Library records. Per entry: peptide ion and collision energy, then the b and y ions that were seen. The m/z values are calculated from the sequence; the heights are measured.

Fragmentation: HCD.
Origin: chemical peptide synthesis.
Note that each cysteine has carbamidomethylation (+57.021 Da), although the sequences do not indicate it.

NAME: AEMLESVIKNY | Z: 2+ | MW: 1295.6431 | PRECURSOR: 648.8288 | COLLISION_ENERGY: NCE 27
#mass,intensity (%),label
182.08,50,y1+
201.09,100,b2+
296.12,26,y2+
332.13,71,b3+
424.22,72,y3+
445.21,21,b4+
537.30,31,y4+
548.79,9,y9++
613.31,17,y10++
636.37,12,y5+
723.40,48,y6+
760.35,10,b7+
852.45,63,y7+
873.44,10,b8+
965.53,49,y8+
1096.57,39,y9+
1115.58,22,b10+

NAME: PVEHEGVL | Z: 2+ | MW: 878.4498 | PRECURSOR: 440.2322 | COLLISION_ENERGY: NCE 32
#mass,intensity (%),label
132.10,48,y1+
197.13,12,b2+
231.17,6,y2+
232.12,9,b4++
296.64,30,b5++
325.15,100,b6++
326.17,8,b3+
374.68,4,b7++
463.23,24,b4+
554.29,9,y5+
592.27,13,b5+
649.29,66,b6+
683.34,6,y6+
748.36,20,b7+
782.40,14,y7+

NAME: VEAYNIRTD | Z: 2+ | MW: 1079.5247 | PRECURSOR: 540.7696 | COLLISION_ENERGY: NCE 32
#mass,intensity (%),label
229.12,42,b2+
300.16,11,b3+
391.19,11,y3+
504.28,10,y4+
618.32,31,y5+
781.38,33,y6+
852.42,100,y7+
981.46,26,y8+

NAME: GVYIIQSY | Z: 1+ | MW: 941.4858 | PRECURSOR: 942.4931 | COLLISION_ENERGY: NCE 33
#mass,intensity (%),label
157.10,2,b2+
182.08,7,y1+
269.11,2,y2+
320.16,100,b3+
397.17,5,y3+
433.24,42,b4+
510.26,2,y4+
546.33,6,b5+

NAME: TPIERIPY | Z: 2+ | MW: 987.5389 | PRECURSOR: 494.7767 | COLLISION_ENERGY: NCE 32
#mass,intensity (%),label
199.11,14,b2+
279.13,49,y2+
299.17,2,b5++
312.19,2,b3+
392.22,2,y3+
395.73,2,y6++
404.24,1,b7++
441.23,2,b4+
444.25,83,y7++
548.32,13,y4+
597.34,18,b5+
677.36,87,y5+
710.42,11,b6+
790.45,100,y6+
887.50,30,y7+

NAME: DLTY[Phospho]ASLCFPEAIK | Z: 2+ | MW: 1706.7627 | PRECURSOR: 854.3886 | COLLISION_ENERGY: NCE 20
#mass,intensity (%),label
147.11,27,y1+
229.12,14,b2+
260.20,13,y2+
330.17,20,b3+
331.23,11,y3+
557.33,63,y5+
573.20,29,b4+
644.23,46,b5+
689.81,4,y11++
704.40,60,y6+
731.26,17,b6+
740.33,100,y12++
796.88,5,y13++
844.35,18,b7+
864.43,92,y7+
977.51,39,y8+
1004.38,28,b8+
1064.54,80,y9+
1135.58,66,y10+
1151.45,31,b9+
1378.61,34,y11+
1448.58,4,b12+
1479.66,5,y12+
1561.66,19,b13+

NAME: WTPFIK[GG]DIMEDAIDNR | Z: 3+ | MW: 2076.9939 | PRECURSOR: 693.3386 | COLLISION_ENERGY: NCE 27
#mass,intensity (%),label
175.12,9,y1+
288.13,30,b2+
289.16,15,y2+
404.19,13,y3+
416.69,3,y7++
482.21,4,y8++
517.27,13,y4+
588.31,15,y5+
703.34,25,y6+
717.34,5,y11++
773.88,7,y12++
832.38,25,y7+
895.94,100,y14++
946.46,7,y15++
963.42,16,y8+
1076.50,4,y9+
1191.53,7,y10+

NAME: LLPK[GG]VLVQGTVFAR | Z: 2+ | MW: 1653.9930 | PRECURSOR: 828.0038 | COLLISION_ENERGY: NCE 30
#mass,intensity (%),label
175.12,1,y1+
227.18,1,b2+
393.22,2,y3+
650.36,6,y6+
665.43,1,b5+
666.39,2,y11++
714.92,100,y12++
771.46,2,y13++
778.42,8,y7+
877.49,8,y8+
990.57,13,y9+
1089.64,11,y10+
1331.78,1,y11+
1428.83,4,y12+

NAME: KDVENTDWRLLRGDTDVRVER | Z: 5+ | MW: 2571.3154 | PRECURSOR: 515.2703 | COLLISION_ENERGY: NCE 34
#mass,intensity (%),label
175.12,4,y1+
244.13,1,b2+
329.70,100,y5++
403.23,3,y3+
437.74,2,y7++
591.00,1,y14+++
638.98,2,b16+++
802.36,2,b7+

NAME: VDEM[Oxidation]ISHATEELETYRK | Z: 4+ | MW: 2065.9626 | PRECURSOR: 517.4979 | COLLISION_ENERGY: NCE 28
#mass,intensity (%),label
147.11,7,y1+
215.10,18,b2+
284.17,7,y4++
303.21,3,y2+
348.69,6,y5++
405.23,13,y6++
459.57,1,y11+++
466.28,7,y3+
469.75,5,y7++
488.58,1,y12+++
526.27,5,y13+++
534.27,4,y8++
567.32,26,y4+
575.28,13,y14+++
584.80,5,y9++
618.30,23,y15+++
620.31,7,y10++
629.77,4,b11++
656.64,100,y16+++
688.84,13,y11++
696.37,30,y5+
732.36,26,y12++
788.90,18,y13++
809.45,10,y6+
862.42,11,y14++
938.49,6,y7+
1067.54,2,y8+
1168.58,2,y9+
1258.53,2,b11+